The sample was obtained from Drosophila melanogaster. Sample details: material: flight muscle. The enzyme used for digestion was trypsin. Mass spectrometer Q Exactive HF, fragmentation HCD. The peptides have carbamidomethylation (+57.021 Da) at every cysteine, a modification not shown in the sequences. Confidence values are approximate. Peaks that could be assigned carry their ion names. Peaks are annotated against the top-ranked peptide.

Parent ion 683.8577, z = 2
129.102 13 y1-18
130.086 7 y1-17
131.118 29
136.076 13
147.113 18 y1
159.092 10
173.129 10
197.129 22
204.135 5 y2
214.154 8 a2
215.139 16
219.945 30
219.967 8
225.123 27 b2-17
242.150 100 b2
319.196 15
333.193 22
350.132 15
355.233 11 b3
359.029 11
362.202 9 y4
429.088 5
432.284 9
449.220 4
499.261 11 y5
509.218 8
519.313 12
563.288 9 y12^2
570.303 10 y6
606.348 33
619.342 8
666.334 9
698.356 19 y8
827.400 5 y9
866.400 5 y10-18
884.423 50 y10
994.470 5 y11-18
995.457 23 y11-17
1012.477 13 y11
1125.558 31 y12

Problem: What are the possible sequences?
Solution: LQIQGEGAAHSAGK - 99%

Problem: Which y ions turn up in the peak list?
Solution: y1, y2, y4, y5, y6, y8, y9, y10, y11 and y12.

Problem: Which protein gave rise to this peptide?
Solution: RH64870p (Ucp4A, Q9VX14), residues 68 to 81.